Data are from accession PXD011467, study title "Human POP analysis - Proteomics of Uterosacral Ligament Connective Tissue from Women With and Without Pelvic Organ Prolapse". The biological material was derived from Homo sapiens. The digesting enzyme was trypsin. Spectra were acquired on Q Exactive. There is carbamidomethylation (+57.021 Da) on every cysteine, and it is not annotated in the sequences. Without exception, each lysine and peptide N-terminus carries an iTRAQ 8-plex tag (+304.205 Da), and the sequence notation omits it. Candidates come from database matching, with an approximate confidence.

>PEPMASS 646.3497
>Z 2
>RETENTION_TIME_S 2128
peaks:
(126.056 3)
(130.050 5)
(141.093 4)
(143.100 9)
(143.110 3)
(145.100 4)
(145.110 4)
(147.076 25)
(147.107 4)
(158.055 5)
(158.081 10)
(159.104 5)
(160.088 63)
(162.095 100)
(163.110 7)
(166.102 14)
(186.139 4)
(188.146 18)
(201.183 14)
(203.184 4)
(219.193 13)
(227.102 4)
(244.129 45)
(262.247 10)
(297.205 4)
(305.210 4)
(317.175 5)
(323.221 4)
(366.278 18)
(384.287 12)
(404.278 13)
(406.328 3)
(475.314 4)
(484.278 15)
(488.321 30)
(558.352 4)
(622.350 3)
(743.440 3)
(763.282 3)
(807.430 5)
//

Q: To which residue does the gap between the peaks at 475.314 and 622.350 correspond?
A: The spacing comes out at 147.036. That corresponds to methionine (M) with oxidation, residue mass 147.035.

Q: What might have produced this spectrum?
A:
  VAM[+15.9949]ANIQPQ | 0.99

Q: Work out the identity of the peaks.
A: 147.076 -> y1 | 244.129 -> y2 | 404.278 -> b1 | 475.314 -> b2 | 622.350 -> b3 | 807.430 -> b5 | 130.050 -> y1-NH3 | 227.102 -> y2-NH3 | 558.352 -> b3-CH4SO | 305.210 -> whole tag

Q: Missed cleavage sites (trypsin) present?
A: None.

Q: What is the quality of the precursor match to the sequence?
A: m/z calculated: 646.3527. Resulting error: -4.7 ppm.

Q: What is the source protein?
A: Vinculin (VCL, P18206), residues 739 to 747.